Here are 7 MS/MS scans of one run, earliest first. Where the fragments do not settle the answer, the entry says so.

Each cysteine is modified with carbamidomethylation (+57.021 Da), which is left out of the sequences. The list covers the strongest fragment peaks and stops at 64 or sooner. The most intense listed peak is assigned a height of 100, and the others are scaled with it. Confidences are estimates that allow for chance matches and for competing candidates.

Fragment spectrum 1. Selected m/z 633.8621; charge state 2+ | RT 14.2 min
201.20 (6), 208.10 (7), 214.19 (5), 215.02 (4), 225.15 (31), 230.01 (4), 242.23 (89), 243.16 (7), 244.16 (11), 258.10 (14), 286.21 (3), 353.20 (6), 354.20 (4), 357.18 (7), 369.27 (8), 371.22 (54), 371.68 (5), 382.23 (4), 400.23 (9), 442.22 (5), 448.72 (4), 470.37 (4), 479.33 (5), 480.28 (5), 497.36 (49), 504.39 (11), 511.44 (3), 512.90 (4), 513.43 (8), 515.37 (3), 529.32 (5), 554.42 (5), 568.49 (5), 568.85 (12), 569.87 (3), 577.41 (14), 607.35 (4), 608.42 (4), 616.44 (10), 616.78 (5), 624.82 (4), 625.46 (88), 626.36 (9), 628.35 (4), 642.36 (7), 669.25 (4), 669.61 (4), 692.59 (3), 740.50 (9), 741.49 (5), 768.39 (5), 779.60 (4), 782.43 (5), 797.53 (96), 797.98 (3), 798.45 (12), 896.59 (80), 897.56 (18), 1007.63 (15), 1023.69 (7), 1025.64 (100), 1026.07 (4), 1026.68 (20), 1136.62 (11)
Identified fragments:
244.16 → y_2
400.23 → y_3
497.36 → y_4
625.46 → y_5
740.50 → y_6
797.53 → y_7
896.59 → y_8
1025.64 → y_9
513.43 → y_9 2+
577.41 → y_10 2+
242.23 → b_2
371.22 → b_3
470.37 → b_4
642.36 → b_6
1023.69 → b_9
382.23 → y_3-H2O
479.33 → y_4-H2O
480.28 → y_4-NH3
608.42 → y_5-NH3
1007.63 → y_9-H2O
504.39 → y_9-H2O 2+
1136.62 → y_10-NH3
225.15 → b_2-NH3
353.20 → b_3-H2O
214.19 → a_2
626.36 → y_5 isotope
741.49 → y_6 isotope
897.56 → y_8 isotope
Peptide candidates:
1) LQQ[Deamidated]VGDKPRPK	99%
Error: +0.4 ppm | Measured neutral mass: 1265.710 Da | Order taken from the database: P10-K11

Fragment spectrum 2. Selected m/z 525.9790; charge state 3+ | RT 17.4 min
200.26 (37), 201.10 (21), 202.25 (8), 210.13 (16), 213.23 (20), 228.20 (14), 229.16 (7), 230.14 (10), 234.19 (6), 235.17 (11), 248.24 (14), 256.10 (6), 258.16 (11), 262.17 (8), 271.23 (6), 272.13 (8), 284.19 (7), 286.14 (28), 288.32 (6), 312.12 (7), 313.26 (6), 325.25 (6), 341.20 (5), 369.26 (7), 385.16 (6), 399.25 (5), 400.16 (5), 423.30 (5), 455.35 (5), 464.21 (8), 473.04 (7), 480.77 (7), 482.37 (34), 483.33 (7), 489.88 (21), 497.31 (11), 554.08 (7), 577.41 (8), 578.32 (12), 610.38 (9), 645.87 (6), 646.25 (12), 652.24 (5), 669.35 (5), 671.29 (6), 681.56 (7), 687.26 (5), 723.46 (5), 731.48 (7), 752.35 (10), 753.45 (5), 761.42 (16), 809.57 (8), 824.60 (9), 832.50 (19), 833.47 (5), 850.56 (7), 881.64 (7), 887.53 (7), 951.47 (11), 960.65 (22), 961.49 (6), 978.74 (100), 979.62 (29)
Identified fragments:
248.24 → y_2
385.16 → y_3
482.37 → y_4
610.38 → y_5
723.46 → y_6
824.60 → y_7
881.64 → y_8
978.74 → y_9
489.88 → y_9 2+
554.08 → y_10 2+
646.25 → y_12 2+
286.14 → b_3
399.25 → b_4
200.26 → b_4 2+
752.35 → b_8
230.14 → y_2-H2O
960.65 → y_9-H2O
258.16 → a_3
464.21 → y_13 3+ or y_4-H2O
483.33 → y_4 isotope
753.45 → b_8 isotope
961.49 → y_9-H2O isotope
979.62 → y_9 isotope
Peptide candidates:
1) GQ[Deamidated]VLAKPGTIKPHTK	95%
Error: +0.5 ppm | Measured neutral mass: 1574.915 Da | Order taken from the database: G1-V3, T14-K15

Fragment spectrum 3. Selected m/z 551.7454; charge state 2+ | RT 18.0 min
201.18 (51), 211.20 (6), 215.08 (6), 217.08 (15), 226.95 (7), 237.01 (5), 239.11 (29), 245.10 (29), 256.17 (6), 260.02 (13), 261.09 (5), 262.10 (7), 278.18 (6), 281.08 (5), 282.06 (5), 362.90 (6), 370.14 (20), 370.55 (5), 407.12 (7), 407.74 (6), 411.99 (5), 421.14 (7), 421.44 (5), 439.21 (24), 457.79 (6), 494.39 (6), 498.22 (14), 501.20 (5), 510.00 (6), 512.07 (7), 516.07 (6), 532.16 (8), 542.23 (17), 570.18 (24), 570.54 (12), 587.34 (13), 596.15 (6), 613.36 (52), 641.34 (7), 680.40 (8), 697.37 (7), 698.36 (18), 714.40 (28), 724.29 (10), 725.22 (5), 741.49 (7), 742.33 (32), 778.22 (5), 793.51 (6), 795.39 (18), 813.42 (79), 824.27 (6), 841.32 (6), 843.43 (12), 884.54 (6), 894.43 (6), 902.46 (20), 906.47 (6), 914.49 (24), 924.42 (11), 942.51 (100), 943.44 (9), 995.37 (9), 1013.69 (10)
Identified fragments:
902.46 → y_8
201.18 → b_2
439.21 → b_4
570.18 → b_5
698.36 → b_6
813.42 → b_7
942.51 → b_8
1013.69 → b_9
884.54 → y_8-H2O
421.14 → b_4-H2O
680.40 → b_6-H2O
795.39 → b_7-H2O
924.42 → b_8-H2O
995.37 → b_9-H2O
914.49 → a_8
943.44 → b_8 isotope
Peptide candidates:
1) TVTHMQDEAA	99%
Error: +0.2 ppm | Measured neutral mass: 1101.476 Da | Order taken from the database: T1-V2, T3-H4

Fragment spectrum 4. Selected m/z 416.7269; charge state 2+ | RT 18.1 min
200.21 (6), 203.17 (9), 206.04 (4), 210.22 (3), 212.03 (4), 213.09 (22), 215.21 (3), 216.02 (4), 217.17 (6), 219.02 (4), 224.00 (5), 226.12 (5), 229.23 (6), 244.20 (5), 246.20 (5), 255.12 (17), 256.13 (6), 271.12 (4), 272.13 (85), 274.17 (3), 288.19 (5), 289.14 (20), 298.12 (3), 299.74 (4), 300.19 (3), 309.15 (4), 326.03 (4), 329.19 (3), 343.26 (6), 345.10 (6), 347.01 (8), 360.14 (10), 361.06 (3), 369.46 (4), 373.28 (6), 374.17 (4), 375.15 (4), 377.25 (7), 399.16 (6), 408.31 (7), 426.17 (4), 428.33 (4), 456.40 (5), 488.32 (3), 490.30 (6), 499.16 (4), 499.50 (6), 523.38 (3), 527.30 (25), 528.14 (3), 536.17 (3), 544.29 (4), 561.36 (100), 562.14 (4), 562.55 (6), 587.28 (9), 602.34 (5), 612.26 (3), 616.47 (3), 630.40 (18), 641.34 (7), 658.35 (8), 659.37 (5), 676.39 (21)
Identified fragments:
377.25 → y_3
490.30 → y_4
561.36 → y_5
676.39 → y_6
272.13 → b_2
343.26 → b_3
527.30 → b_5
288.19 → y_2-H2O
289.14 → y_2-NH3
360.14 → y_3-NH3
544.29 → y_5-NH3
255.12 → b_2-NH3
641.34 → b_6-NH3
244.20 → a_2
630.40 → a_6
361.06 → y_3-NH3 isotope
528.14 → b_5 isotope
Peptide candidates:
1) RN[Deamidated]ALAMR	99%
Error: +0.9 ppm | Measured neutral mass: 831.439 Da | Order taken from the database: M6-R7

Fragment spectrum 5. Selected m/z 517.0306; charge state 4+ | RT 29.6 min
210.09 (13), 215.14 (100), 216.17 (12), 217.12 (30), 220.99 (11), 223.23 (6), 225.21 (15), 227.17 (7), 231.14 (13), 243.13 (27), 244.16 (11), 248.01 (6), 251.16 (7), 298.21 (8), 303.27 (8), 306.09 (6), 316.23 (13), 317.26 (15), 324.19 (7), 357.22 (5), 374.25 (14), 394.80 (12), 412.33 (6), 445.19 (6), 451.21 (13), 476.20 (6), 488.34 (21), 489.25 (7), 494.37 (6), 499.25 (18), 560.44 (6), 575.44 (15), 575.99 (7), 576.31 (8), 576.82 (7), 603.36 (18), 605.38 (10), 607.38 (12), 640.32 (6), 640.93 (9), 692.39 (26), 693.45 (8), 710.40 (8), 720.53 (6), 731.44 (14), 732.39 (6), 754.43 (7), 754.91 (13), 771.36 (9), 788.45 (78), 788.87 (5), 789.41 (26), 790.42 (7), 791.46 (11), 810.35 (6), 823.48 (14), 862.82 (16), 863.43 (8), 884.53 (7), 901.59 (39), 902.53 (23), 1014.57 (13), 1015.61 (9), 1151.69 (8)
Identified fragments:
303.27 → y_2
374.25 → y_3
488.34 → y_4
603.36 → y_5
731.44 → y_6
788.45 → y_7
394.80 → y_7 2+
901.59 → y_8
451.21 → y_8 2+
1014.57 → y_9
1151.69 → y_10
576.82 → y_10 2+
754.91 → y_13 2+
862.82 → y_15 2+
575.44 → y_15 3+
243.13 → b_2
357.22 → y_3-NH3
771.36 → y_7-NH3
884.53 → y_8-NH3
225.21 → b_2-H2O
324.19 → b_3-H2O
215.14 → a_2
489.25 → y_4 isotope
732.39 → y_6 isotope
902.53 → y_8 isotope
1015.61 → y_9 isotope
Peptide candidates:
1) EIVSELN[Deamidated]KHIIGQDNAKR	90%
Error: -1.5 ppm | Measured neutral mass: 2064.093 Da | Order taken from the database: E1-I2, S4-E5, L6-K8, K17-R18

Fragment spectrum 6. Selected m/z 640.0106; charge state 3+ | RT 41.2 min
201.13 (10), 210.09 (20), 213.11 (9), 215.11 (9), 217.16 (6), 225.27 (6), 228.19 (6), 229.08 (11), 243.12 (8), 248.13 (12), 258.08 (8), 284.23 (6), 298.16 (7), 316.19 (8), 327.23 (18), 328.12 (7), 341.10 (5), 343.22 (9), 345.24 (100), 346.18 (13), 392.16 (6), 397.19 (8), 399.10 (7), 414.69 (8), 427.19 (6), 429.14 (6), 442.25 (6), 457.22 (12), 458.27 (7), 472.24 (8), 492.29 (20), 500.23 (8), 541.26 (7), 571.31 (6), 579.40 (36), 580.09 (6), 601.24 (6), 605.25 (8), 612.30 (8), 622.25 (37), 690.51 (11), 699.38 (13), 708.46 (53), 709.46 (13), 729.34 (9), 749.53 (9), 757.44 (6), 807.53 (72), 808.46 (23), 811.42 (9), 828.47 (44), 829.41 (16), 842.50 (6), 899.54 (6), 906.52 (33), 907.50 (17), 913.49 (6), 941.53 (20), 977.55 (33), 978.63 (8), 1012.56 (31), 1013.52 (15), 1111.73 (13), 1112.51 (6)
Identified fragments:
248.13 → y_2
345.24 → y_3
492.29 → y_4
579.40 → y_5
708.46 → y_6
807.53 → y_7
906.52 → y_8
977.55 → y_9
258.08 → b_4 2+
699.38 → b_6
828.47 → b_7
414.69 → b_7 2+
941.53 → b_8
1012.56 → b_9
1111.73 → b_10
327.23 → y_3-H2O
811.42 → b_7-NH3
243.12 → a_2
709.46 → y_6 isotope
808.46 → y_7 isotope
829.41 → b_7 isotope
907.50 → y_8 isotope
978.63 → y_9 isotope
1013.52 → b_9 isotope
Peptide candidates:
1) [Carbamyl]-VKEDLAELAVVESFPTK	55%
Measured neutral mass: 1917.010 Da

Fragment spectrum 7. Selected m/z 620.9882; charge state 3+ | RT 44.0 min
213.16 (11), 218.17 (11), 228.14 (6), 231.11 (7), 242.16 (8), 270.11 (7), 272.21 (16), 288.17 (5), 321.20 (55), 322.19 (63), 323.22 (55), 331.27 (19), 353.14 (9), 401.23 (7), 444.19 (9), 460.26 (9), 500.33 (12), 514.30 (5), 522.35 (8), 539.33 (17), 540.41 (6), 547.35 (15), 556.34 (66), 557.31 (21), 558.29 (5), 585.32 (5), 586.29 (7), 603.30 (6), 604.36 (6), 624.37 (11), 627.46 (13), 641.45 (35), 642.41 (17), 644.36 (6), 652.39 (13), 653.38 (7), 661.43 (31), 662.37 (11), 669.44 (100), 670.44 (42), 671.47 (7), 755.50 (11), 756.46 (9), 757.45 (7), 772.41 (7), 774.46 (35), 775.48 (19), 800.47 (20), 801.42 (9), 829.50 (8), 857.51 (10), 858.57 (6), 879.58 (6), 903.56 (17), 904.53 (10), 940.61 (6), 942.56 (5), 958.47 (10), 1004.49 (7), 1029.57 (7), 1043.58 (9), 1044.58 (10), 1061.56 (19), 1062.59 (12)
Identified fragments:
218.17 → y_2
331.27 → y_3
460.26 → y_4
547.35 → y_5
661.43 → y_6
774.46 → y_7
903.56 → y_8
1004.49 → y_9
1061.56 → y_10
556.34 → b_5
669.44 → b_6
800.47 → b_7
857.51 → b_8
958.47 → b_9
1043.58 → y_10-H2O
1044.58 → y_10-NH3
522.35 → y_10-H2O 2+
539.33 → b_5-NH3
652.39 → b_6-NH3
940.61 → b_9-H2O
641.45 → a_6
540.41 → b_5-NH3 isotope
557.31 → b_5 isotope
662.37 → y_6 isotope
670.44 → b_6 isotope
775.48 → y_7 isotope
801.42 → b_7 isotope
858.57 → b_8 isotope
904.53 → y_8 isotope
1062.59 → y_10 isotope
Peptide candidates:
1) [Carbamyl]-RGELGIMGTELNSELAK	80%
Measured neutral mass: 1859.943 Da

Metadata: Enzymatic digestion was performed using trypsin. The fragments were produced by HCD. The fragment scans are low resolution (about ±0.5 m/z).